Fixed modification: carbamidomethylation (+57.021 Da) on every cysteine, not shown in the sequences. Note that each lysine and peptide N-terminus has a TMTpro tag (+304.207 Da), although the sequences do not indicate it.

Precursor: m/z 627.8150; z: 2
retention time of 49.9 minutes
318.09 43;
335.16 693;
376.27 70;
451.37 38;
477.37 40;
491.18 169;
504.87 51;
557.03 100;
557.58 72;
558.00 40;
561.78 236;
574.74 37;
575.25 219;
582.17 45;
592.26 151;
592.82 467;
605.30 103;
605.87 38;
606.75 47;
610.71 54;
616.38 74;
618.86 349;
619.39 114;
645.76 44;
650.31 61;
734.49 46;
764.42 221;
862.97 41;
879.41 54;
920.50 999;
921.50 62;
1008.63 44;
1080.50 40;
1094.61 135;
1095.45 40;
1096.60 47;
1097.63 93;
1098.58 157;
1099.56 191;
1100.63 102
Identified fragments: 318.09 is y(2)-NH3, 335.16 is y(2), 376.27 is b(1), 477.37 is b(2), 575.25 is y(5)-NH3, 592.26 is y(5), 618.86 is p-H2O++, 734.49 is b(4), 879.41 is y(7), 920.50 is b(6), 921.50 is b(6) isotope, 1080.50 is b(7)
Plausible peptides:
* ATWAADCR	99%
Formula: C47[13C]7H84N14[15N]2O16S | Theoretical neutral mass: 1253.6147 Da | Precursor error: +0.6 ppm | Explained intensity: 49% | Cleavages seen: 6 of 7 | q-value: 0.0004 | Protein's organism: Streptomyces formicae | Measured neutral mass: 1253.615 Da | Residues the ladder does not order: A5-D6

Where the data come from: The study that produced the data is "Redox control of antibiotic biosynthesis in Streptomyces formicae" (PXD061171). Organism: Streptomyces formicae. Sample details: material: whole-cell biomass; medium: SFM agar; time: 5 days growth. Enzymatic digestion was performed using trypsin. Acquired on Orbitrap Eclipse with CID. Fragments were measured at unit resolution, so match them within 0.5 m/z.